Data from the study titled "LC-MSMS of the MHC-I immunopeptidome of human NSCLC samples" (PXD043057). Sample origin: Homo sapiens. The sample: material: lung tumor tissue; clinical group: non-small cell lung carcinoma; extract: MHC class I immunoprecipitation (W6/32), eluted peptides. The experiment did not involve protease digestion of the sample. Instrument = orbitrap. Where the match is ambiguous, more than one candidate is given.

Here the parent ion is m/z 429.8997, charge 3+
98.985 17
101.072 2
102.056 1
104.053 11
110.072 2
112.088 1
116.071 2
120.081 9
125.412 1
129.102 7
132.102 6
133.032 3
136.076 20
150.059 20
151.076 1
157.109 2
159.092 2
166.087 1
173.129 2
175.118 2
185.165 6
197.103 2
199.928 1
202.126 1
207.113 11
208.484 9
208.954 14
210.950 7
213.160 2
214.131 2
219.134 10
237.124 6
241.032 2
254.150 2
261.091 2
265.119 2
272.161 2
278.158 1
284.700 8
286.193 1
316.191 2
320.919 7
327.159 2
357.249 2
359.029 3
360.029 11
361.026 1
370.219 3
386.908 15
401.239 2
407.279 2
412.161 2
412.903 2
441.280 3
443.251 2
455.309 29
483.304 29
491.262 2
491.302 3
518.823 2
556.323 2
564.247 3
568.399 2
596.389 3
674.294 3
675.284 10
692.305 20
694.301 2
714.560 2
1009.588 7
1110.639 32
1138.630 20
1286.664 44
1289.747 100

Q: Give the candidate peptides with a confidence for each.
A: GRVGLLQREEM
Confidence: 99%
Other candidates: none close

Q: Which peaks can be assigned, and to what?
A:
150.06: y1
564.25: y4
692.31: y5
214.13: b2
370.22: b4
483.30: b5
596.39: b6
1009.59: b9
1138.63: b10
261.09: y2-H2O
674.29: y5-H2O
675.28: y5-NH3
197.10: b2-NH3
455.31: a5
1110.64: a10
101.07: imm Q
102.06: imm E
104.05: imm M
112.09: imm R-NH3

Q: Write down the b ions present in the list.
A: b2, b4, b5, b6, b9 and b10.

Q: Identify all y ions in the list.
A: y1, y4 and y5.

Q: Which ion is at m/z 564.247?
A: m/z 564.247 corresponds to y4, i.e. the last 4 residues (REEM), charge 1+.

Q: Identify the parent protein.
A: SUN domain-containing protein 2 (SUN2, Q9UH99), residues 471 to 481.